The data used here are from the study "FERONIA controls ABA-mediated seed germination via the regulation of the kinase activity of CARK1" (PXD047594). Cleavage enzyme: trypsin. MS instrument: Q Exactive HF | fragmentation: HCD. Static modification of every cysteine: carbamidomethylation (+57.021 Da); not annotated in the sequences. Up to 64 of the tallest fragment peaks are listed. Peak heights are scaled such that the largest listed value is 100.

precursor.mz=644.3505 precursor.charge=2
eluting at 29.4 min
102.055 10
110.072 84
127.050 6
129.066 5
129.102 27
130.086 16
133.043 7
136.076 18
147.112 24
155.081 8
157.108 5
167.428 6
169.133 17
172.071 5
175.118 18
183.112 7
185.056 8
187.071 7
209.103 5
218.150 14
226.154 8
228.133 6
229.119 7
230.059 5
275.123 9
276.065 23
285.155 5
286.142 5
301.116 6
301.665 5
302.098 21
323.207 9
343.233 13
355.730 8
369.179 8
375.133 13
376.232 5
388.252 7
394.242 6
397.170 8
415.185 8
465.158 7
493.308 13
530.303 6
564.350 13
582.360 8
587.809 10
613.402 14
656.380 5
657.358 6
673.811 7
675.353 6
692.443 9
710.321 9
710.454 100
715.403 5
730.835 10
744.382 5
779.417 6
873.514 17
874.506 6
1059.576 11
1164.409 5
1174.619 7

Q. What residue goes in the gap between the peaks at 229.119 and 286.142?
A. The residue matching the gap of 57.023 is glycine (G), residue mass 57.021.

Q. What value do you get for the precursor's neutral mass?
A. In daltons, 1286.686, from (m/z − 1.00728) × 2.

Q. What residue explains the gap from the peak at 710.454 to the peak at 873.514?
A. The interval measures 163.060 and matches tyrosine (Y), residue mass 163.063.

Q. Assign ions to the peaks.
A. 147.11 is y1 | 218.15 is y2 | 388.25 is y4 | 613.40 is y6 | 710.45 is y7 | 355.73 is y7^2+ | 873.51 is y8 | 1059.58 is y10 | 530.30 is y10^2+ | 1174.62 is y11 | 587.81 is y11^2+ | 229.12 is b2 | 286.14 is b3 | 415.19 is b4 | 129.10 is y1-18 | 130.09 is y1-17 | 397.17 is b4-18 | 302.10 is int N(deam)GE | 323.21 is int PPK | 394.24 is int PPKA | 465.16 is int N(deam)GEY | 564.35 is int PPKAVA | 102.06 is E immonium | 136.08 is Y immonium

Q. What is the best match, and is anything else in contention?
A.
1) LN(deam)GEYPPKAVAK: 99%

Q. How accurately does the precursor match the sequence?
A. -0.5 ppm, based on a calculated m/z of 644.3508.

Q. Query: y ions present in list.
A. y1, y2, y4, y6, y7, y8, y10 and y11.

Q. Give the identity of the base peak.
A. The ion observed at m/z 710.454 is y7. It represents the last 7 residues (PPKAVAK), charge 1+.

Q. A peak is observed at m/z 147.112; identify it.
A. The ion at m/z 147.112 is y1, corresponding to the last residue (K), charge 1+.